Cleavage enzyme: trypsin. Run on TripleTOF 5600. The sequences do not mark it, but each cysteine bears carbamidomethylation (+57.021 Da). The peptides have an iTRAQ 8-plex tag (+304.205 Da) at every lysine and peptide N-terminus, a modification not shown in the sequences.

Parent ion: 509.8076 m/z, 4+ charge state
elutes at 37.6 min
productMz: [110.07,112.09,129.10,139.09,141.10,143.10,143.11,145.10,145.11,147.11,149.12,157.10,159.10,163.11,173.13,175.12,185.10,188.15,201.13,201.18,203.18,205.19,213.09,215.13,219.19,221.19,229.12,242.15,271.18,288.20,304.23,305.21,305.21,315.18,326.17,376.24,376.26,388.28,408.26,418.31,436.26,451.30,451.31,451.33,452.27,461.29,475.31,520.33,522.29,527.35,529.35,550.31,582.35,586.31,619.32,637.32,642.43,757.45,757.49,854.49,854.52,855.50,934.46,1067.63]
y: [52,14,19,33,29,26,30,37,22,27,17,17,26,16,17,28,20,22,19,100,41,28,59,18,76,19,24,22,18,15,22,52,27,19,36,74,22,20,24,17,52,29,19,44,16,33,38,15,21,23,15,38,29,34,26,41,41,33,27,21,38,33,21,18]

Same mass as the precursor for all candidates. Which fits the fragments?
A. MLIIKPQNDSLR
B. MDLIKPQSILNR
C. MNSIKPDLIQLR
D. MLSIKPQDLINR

C; MNSIKPDLIQLR.

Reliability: 0.99
Peaks accounted for: 436.26 = b1, 642.43 = y5, 637.32 = b3, 854.52 = y7, 550.31 = b2, 757.45 = y6, 175.12 = y1, 305.21 = whole tag, 619.32 = b3-H2O, 408.26 = a1, 522.29 = a2, 271.18 = y2-NH3, 529.35 = y4, 112.09 = immonium R-NH3